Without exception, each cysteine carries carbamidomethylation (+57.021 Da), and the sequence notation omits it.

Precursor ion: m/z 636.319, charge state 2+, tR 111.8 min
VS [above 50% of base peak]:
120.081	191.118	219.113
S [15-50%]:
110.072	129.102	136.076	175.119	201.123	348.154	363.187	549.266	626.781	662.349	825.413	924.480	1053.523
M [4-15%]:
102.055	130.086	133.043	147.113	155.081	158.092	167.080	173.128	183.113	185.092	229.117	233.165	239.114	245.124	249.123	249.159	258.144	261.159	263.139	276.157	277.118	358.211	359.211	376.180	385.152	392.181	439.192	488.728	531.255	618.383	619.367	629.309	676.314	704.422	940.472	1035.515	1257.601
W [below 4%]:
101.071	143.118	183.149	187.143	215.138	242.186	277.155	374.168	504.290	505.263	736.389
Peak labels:
147.113 → y(1)
276.157 → y(2)
363.187 → y(3)
549.266 → y(4)
662.349 → y(5)
825.413 → y(6)
924.480 → y(7)
1053.523 → y(8)
219.113 → b(2)
348.154 → b(3)
129.102 → y(1)-H2O
130.086 → y(1)-NH3
258.144 → y(2)-H2O
531.255 → y(4)-H2O
1035.515 → y(8)-H2O
191.118 → a(2)
201.123 → internal EV-CO
229.117 → internal EV
249.123 → internal FE-CO
249.159 → internal YI-CO
263.139 → internal VY
277.118 → internal FE
277.155 → internal YI
374.168 → internal EVY-H2O
392.181 → internal EVY
505.263 → internal EVYI
102.055 → immonium E
120.081 → immonium F
136.076 → immonium Y
Candidate sequences:
#1 AFEVYIWSEK (near certain, 99%)
Molecular formula: C62H86N12O17
Intensity explained: 71%
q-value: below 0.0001
Protein: Intercellular adhesion molecule 2 (Icam2, P35330)
Position in protein: 24-33
Species: Mus musculus
Stretches of unproven order: A1-F2

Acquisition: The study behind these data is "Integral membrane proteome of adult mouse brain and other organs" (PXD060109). Sample: Mus musculus. The sample: genotype: wild type; material: lung; extract: integral membrane fraction (carbonate-extracted); time: adult. The protein sample was treated with trypsin for digestion.